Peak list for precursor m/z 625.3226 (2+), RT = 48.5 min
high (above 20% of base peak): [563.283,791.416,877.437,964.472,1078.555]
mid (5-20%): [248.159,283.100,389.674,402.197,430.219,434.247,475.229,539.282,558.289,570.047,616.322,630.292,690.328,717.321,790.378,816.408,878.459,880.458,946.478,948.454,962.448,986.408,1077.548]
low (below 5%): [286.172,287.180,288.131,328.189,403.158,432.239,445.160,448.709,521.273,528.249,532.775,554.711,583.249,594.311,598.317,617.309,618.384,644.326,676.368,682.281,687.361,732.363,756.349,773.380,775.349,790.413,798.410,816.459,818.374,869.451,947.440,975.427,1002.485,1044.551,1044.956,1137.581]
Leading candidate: TALSSNIEWTK - firm, 99%
PTMs: none
Theoretical neutral mass: 1248.6350 Da
Error: -3.5 ppm
Share of listed intensity explained: 52%
Backbone bonds with an ion: 8 of 10
Protein match: TonB-dependent receptor (Fjoh_1875, A5FIR8)
Protein's organism: Flavobacterium johnsoniae
Observed mass: 1248.631 Da
Order not shown by the fragments: T1-A2, T10-K11
Identified fragments:
* 248.159 = y2
* 434.247 = y3
* 563.283 = y4
* 676.368 = y5
* 790.413 = y6
* 877.437 = y7
* 964.472 = y8
* 1077.548 = y9
* 539.282 = y9^2+
* 286.172 = b3
* 687.361 = b7
* 816.408 = b8
* 1002.485 = b9
* 773.380 = y6-NH3
* 430.219 = y7-H2O^2+
* 946.478 = y8-H2O
* 947.440 = y8-NH3
* 798.410 = b8-H2O
* 616.322 = p-H2O^2+
* 288.131 = WT internal
* 402.197 = LSSN internal

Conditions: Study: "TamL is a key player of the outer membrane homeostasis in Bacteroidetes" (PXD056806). The specimen is from Flavobacterium johnsoniae. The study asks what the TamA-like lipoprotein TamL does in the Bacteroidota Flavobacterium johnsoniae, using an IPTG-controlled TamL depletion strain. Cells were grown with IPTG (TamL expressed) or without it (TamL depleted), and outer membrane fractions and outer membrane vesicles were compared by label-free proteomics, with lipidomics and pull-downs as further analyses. Outer membrane or OMV proteins digested by FASP with trypsin; nanoLC (C18 Aurora 25 cm, 60 min gradient) on timsTOF Pro with DDA-PASEF. Sample conditions: medium: CYE medium. Cleavage enzyme: trypsin. Measured on timsTOF Pro.